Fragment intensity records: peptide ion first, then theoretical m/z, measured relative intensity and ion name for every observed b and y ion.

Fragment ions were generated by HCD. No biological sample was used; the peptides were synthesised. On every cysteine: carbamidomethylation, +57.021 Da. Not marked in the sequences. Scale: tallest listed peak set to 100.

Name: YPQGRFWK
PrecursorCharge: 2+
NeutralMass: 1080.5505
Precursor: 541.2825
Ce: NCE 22
masses: [147.113, 261.123, 333.192, 389.182, 411.224, 459.751, 468.230, 693.383, 749.373, 821.442, 918.494, 935.452]
heights: [10, 8, 1, 5, 17, 100, 7, 15, 4, 22, 7, 16]
annotation: ["y1", "b2", "y2", "b3", "y6^2", "y7^2", "b7^2", "y5", "b6", "y6", "y7", "b7"]

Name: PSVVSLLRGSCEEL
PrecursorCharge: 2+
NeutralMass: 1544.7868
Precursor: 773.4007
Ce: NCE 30
masses: [132.102, 185.092, 261.145, 284.160, 383.229, 390.187, 455.279, 470.261, 550.218, 578.811, 583.345, 643.332, 696.429, 707.853, 850.372, 852.530, 909.552, 963.456, 996.584, 1076.541, 1156.614, 1163.573, 1262.641, 1285.657, 1361.709, 1414.699, 1448.741]
heights: [7, 61, 2, 83, 22, 1, 1, 7, 2, 3, 4, 7, 2, 13, 21, 13, 3, 32, 8, 25, 5, 100, 61, 11, 24, 3, 27]
annotation: ["y1", "b2", "y2", "b3", "b4", "y3", "b9^2", "b5", "y4", "b11^2", "b6", "b12^2", "b7", "b13^2", "y7", "b8", "b9", "y8", "b10", "y9", "b11", "y10", "y11", "b12", "y12", "b13", "y13"]

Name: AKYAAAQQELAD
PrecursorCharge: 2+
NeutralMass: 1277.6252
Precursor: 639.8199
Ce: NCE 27
masses: [134.045, 200.139, 205.082, 318.166, 352.690, 363.203, 416.719, 434.240, 447.209, 481.241, 505.277, 537.783, 573.301, 575.267, 576.314, 703.326, 704.373, 774.363, 832.431, 845.400, 916.437, 961.474, 1074.558, 1079.500, 1145.595]
heights: [23, 27, 100, 18, 2, 10, 10, 34, 6, 58, 41, 34, 13, 12, 33, 8, 19, 5, 15, 4, 1, 56, 47, 3, 3]
annotation: ["y1", "b2", "y2", "y3", "b7^2", "b3", "b8^2", "b4", "y4", "b9^2", "b5", "b10^2", "b11^2", "y5", "b6", "y6", "b7", "y7", "b8", "y8", "y9", "b9", "b10", "y10", "b11"]

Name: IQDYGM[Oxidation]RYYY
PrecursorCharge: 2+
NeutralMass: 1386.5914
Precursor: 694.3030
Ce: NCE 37
masses: [182.081, 242.150, 345.145, 357.177, 664.309, 868.366, 880.398, 1031.429, 1146.456]
heights: [56, 100, 28, 61, 61, 47, 14, 48, 56]
annotation: ["y1", "b2", "y2", "b3", "y4", "y6", "b7", "y7", "y8"]

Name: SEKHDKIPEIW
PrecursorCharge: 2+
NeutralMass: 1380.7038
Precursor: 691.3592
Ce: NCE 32
masses: [205.097, 217.082, 318.181, 419.725, 468.251, 519.274, 532.772, 544.277, 583.322, 589.314, 597.263, 725.358, 785.456, 838.442, 900.483, 1037.542, 1064.537, 1177.621]
heights: [75, 12, 47, 8, 10, 12, 69, 51, 7, 62, 23, 25, 6, 100, 9, 23, 35, 23]
annotation: ["y1", "b2", "y2", "b7^2", "b8^2", "y8^2", "b9^2", "y4", "y9^2", "b10^2", "b5", "b6", "y6", "b7", "y7", "y8", "b9", "b10"]

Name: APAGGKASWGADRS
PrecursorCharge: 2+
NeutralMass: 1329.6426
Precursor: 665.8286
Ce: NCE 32
masses: [169.097, 240.134, 262.151, 297.156, 354.177, 377.178, 448.215, 482.272, 489.244, 505.237, 517.754, 546.265, 553.309, 581.784, 613.307, 630.310, 640.341, 691.316, 778.348, 826.421, 849.385, 883.442, 977.480, 1034.501, 1069.506, 1091.523, 1162.560, 1259.613]
heights: [23, 8, 15, 8, 7, 2, 2, 14, 3, 14, 3, 20, 8, 18, 7, 100, 4, 13, 27, 2, 43, 1, 8, 10, 3, 24, 28, 2]
annotation: ["b2", "b3", "y2", "b4", "b5", "y3", "y4", "b6", "y9^2", "y5", "y10^2", "y11^2", "b7", "y12^2", "b13^2", "y13^2", "b8", "y6", "y7", "b9", "y8", "b10", "y9", "y10", "b12", "y11", "y12", "y13"]

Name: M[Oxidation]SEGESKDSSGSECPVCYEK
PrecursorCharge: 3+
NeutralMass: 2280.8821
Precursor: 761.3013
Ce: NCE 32
masses: [147.113, 235.075, 276.155, 364.117, 398.189, 439.219, 599.249, 698.318, 795.371, 955.401, 959.893, 1228.497, 1402.561]
heights: [16, 31, 15, 18, 11, 16, 55, 13, 100, 31, 14, 11, 16]
annotation: ["y1", "b2", "y2", "b3", "y6^2", "y3", "y4", "y5", "y6", "y7", "y17^2", "y10", "y12"]

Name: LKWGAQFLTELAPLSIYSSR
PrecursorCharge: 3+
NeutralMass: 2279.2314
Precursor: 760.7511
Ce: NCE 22
masses: [175.119, 242.186, 262.151, 349.183, 416.229, 428.266, 461.753, 472.771, 497.272, 512.246, 523.295, 553.814, 556.324, 587.816, 618.335, 625.330, 644.358, 668.859, 679.877, 684.383, 712.362, 728.403, 784.945, 825.446, 828.461, 831.451, 885.003, 922.499, 944.535, 966.535, 993.536, 1020.033, 1045.583, 1106.620, 1174.625, 1235.663, 1287.710, 1336.711, 1358.747]
heights: [1, 6, 1, 3, 1, 1, 87, 1, 15, 10, 2, 1, 2, 12, 1, 7, 14, 1, 24, 3, 16, 3, 2, 4, 2, 2, 1, 100, 3, 1, 17, 2, 2, 4, 6, 2, 4, 1, 18]
annotation: ["y1", "b2", "y2", "y3", "b7^2", "b3", "y8^2", "b8^2", "y9^2", "y4", "b9^2", "y10^2", "b5", "b10^2", "y11^2", "y5", "b11^2", "y12^2", "b12^2", "b6", "y6", "b13^2", "b14^2", "y7", "b15^2", "b7", "b16^2", "y8", "b8", "b17^2", "y9", "y18^2", "b9", "y10", "b10", "y11", "b11", "y12", "b12"]

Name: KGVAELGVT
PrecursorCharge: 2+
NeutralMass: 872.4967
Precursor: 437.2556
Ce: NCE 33
masses: [120.066, 186.124, 219.134, 243.140, 276.155, 285.192, 299.682, 328.192, 356.229, 389.239, 485.272, 598.356, 655.377, 754.446]
heights: [100, 2, 6, 1, 1, 5, 2, 2, 6, 1, 19, 10, 66, 29]
annotation: ["y1", "b2", "y2", "b5^2", "y3", "b3", "b6^2", "b7^2", "b4", "y4", "b5", "b6", "b7", "b8"]